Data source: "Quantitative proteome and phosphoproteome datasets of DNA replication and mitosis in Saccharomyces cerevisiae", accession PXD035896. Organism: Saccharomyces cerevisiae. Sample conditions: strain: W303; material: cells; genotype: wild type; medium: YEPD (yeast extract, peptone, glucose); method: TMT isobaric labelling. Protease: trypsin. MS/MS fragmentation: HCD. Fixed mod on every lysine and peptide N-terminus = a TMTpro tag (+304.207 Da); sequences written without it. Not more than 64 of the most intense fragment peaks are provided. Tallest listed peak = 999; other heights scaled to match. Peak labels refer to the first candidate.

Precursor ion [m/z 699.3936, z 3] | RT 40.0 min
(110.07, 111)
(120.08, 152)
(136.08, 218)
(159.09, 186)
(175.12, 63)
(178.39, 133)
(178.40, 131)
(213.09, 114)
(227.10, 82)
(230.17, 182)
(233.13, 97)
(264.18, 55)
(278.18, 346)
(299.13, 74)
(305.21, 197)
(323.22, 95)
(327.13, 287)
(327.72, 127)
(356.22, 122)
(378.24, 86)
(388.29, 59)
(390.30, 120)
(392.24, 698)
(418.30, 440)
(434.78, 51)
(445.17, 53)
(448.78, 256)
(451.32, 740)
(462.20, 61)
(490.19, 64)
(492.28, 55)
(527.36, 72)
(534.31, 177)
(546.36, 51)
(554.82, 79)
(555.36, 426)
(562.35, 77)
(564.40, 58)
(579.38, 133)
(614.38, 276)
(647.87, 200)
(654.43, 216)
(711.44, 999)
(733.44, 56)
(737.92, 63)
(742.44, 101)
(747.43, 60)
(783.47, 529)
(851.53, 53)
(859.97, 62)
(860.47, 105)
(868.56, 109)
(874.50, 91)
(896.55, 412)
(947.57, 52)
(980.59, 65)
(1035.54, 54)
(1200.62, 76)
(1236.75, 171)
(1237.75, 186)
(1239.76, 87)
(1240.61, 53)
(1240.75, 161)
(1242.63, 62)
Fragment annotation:
- 451.32: y1 +K
- 614.38: y2 +Y
- 711.44: y3 +P
- 356.22: y3^2
- 874.50: y4 +Y
- 1200.62: y7 +PDN
- 418.30: b1 +L
- 555.36: b2 +H
- 278.18: b2^2
- 654.43: b3 +V
- 327.72: b3^2
- 783.47: b4 +E
- 392.24: b4^2
- 896.55: b5 +L
- 448.78: b5^2
- 554.82: b7^2 +PD
- 390.30: a1
- 527.36: a2
- 868.56: a5
- 213.09: internal PD
- 327.13: internal PDN
- 490.19: internal PDNY
- 110.07: imm(H)
- 136.08: imm(Y)
- 305.21: cleaved tag
Top candidate: LHVELPDNYPYK
Confidence: 99%
Alternative assignments: nothing close
Modifications: only the fixed ones
Chemical formula: C86[13C]14H152N18[15N]4O26
Precursor error: -0.5 ppm
From protein: Ubiquitin-conjugating enzyme E2-24 kDa (UBC8, P28263)
Species: Saccharomyces cerevisiae
Stretches of unproven order: P6-D7